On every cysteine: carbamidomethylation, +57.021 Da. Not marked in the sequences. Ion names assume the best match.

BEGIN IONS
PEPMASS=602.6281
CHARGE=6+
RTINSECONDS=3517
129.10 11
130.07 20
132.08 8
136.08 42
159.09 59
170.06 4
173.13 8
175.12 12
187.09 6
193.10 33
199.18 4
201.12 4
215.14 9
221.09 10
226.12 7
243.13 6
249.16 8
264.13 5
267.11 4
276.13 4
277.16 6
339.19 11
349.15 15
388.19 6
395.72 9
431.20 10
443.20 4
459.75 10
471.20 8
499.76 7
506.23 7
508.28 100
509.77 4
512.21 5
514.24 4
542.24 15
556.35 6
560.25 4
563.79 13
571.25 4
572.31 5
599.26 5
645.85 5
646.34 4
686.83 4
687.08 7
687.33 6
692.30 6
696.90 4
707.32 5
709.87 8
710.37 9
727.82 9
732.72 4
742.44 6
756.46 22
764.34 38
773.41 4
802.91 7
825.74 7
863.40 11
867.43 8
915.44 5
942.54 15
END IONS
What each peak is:
m/z 175.12: y1 +R
m/z 395.72: y6++
m/z 459.75: y7++ +Q
m/z 508.28: y8++ +P
m/z 339.19: y8+++
m/z 572.31: y9++ +Q
m/z 645.85: y10++ +F
m/z 709.87: y12++ +GA
m/z 802.91: y13++ +W
m/z 221.09: b2 +GY
m/z 349.15: b3 +Q
m/z 512.21: b4 +Y
m/z 867.43: b7 +LLE
m/z 773.41: y6-NH3
m/z 499.76: y8-NH3++
m/z 563.79: y9-NH3++
m/z 193.10: a2
m/z 173.13: internal SL-CO
m/z 201.12: internal SL
m/z 215.14: internal LE-CO
m/z 226.12: internal QP
m/z 243.13: internal LE
m/z 249.16: internal YL-CO
m/z 276.13: internal FQ
m/z 277.16: internal YL
m/z 136.08: Y immonium
m/z 159.09: W immonium
m/z 710.37: y12++ isotope
Possible identities:
1) GYQYLLEPGDFRHWNEWGAFQPQMQSLRR isolated at M+1, probability 60%
2) GYQYLLEPGDFRHWN(+0.98)EWGAFQPQMQSLRR, probability 20%
From protein: Beta-crystallin B1 (CRYBB1, P53674) | Residues: 203-231 | Organism: Homo sapiens | Observed mass: 3609.725 Da (M+1 peak)

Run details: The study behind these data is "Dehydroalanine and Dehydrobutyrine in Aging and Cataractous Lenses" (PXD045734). Sample source (organism): Homo sapiens. Recorded for this sample: material: lens fiber cells; extract: urea-insoluble fraction; lens region: inner nucleus. The digestion used trypsin. Instrument: Q Exactive (fragmentation by HCD).